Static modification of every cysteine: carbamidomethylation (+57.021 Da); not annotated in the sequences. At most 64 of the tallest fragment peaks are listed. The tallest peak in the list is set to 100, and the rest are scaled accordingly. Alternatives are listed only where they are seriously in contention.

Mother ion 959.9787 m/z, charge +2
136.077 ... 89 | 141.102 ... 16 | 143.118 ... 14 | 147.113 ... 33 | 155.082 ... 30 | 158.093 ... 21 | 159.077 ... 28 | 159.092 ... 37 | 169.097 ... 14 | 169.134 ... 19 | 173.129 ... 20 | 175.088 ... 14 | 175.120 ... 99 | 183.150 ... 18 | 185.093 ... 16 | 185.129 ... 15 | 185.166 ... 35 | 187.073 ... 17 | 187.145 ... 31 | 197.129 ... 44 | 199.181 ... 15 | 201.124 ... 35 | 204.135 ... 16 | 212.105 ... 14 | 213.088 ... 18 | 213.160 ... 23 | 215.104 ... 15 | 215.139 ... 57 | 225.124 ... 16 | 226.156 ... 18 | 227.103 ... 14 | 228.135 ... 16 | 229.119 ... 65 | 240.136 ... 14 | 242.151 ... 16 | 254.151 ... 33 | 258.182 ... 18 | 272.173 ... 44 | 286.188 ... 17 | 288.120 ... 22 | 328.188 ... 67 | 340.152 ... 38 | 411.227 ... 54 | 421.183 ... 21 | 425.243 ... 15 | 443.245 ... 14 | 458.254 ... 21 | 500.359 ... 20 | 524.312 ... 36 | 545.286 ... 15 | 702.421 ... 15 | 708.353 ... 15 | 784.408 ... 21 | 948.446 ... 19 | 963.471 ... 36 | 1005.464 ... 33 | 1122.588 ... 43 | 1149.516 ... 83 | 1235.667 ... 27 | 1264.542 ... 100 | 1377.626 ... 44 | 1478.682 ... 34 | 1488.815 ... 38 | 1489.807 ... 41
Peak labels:
175.120	y1
458.254	y3
545.286	y4
948.446	y9
1005.464	y10
1149.516	y12
1264.542	y13
1377.626	y14
1478.682	y15
229.119	b2
328.188	b3
158.093	y1-NH3
524.312	b5-H2O
201.124	a2
159.092	W immonium
What it could be:
  IDVLTIDGSGGGTGMSPWR, probability 99%
Modified residues: none
Chemical formula: C82H131N23O28S
Mass error: +9.1 ppm
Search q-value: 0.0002
Protein's organism: Kuenenia stuttgartiensis
Observed mass: 1917.943 Da
Order not fixed by the main ion series: I1-D2, G8-S9, G11-M15, P17-W18

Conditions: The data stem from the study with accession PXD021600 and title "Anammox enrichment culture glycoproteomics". Organisms in this study: Candidatus Kuenenia stuttgartensis and Candidatus Brocadia sapporoensis. The sample: material: enrichment culture biomass. Digested with trypsin. Instrument = Q Exactive; fragmentation = HCD.